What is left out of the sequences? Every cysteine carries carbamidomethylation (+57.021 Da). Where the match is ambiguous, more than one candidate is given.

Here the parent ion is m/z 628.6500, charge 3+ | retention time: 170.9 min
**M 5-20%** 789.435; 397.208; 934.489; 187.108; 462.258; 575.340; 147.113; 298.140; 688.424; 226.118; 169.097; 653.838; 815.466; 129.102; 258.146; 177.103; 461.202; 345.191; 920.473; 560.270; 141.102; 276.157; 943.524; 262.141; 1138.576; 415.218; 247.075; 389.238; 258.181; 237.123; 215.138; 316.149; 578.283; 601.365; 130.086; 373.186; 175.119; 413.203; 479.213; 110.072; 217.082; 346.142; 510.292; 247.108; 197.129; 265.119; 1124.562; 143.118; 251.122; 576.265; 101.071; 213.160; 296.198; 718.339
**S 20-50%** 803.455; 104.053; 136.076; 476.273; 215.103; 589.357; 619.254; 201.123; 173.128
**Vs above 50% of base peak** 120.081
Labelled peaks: y1 +K (147.113), y2 +E (276.157), y3 +I (389.238), y4 +S (476.273), y5 +I (589.357), y6 +V (688.424), y7 +D (803.455), y8 +M (934.489), y10 +GF (1138.576), y12 2+ +PA (653.838), b2 +VD (215.103), b4 +VT (415.218), b5 +Y (578.283), y1-H2O (129.102), y1-NH3 (130.086), y2-H2O (258.146), b4-H2O (397.208), b5-H2O (560.270), a2 (187.108), PA-CO internal (141.102), PA internal (169.097), VT-CO internal (173.128), VT internal (201.123), VI internal (213.160), PAG internal (226.118), TY-CO internal (237.123), MD internal (247.075), TY-H2O internal (247.108), TY internal (265.119), DVT-H2O internal (298.140), DVT internal (316.149), MDV internal (346.142), PAGF internal (373.186), DVTY internal (479.213), PAGFMD internal (619.254), M immonium (104.053), F immonium (120.081), Y immonium (136.076)
ID: VDVTYPAGFMDVISIEK
Conf.: very high, 98%
Elemental formula: C86H134N18O27S; Matched intensity: 73%; Cleavages seen: 12 of 16; Protein match: Small ribosomal subunit protein eS4, Y isoform 1 (RPS4Y1, P22090); Precursor neutral mass: 1882.928 Da

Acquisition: The sample originates from Homo sapiens. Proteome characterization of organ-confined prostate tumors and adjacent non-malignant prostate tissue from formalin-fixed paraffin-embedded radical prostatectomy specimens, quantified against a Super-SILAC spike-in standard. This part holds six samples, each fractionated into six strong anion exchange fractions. Sample conditions: material: prostate tissue, FFPE radical prostatectomy; method: Super-SILAC spike-in standard, Q Exactive; extract: whole cell protein extract, FASP digest, SAX fractionation. The proteins had been digested by trypsin. Acquired with HCD fragmentation.